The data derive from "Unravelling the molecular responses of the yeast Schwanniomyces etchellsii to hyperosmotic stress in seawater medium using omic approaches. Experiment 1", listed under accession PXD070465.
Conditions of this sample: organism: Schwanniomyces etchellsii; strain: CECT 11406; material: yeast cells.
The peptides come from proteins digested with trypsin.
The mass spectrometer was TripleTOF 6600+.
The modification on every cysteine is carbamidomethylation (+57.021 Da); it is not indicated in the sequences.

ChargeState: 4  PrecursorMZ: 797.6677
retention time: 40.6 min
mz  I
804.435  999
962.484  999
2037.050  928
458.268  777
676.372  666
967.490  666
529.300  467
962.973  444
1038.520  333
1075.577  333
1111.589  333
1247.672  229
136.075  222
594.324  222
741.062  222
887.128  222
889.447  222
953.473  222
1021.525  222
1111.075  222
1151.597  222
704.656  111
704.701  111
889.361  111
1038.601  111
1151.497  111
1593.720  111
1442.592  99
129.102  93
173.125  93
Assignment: M[+15.9949]RPEIEQELSHTLLTELLAYQFASPVR
Est. probability: 0.90
Modifications: oxidation on M1
Chemical formula: C142H227N37O44S
Calculated monoisotopic mass: 3186.6383 Da
Precursor error: +1.1 ppm
Share of listed intensity explained: 79%
Bond coverage: 8 of 26
Peaks accounted for: 136.075 = immonium Y, 458.268 = y(4), 529.300 = y(5), 676.372 = y(6), 741.062 = b(19)+++, 804.435 = y(7), 887.128 = b(22)+++, 889.447 = b(15)-NH3++, 953.473 = b(16)-H2O++, 962.484 = b(16)++, 967.490 = y(8), 1021.525 = y(9)-NH3, 1038.520 = y(9), 1075.577 = b(18)++, 1111.075 = b(19)++, 1247.672 = y(11)-NH3, 2037.050 = b(17)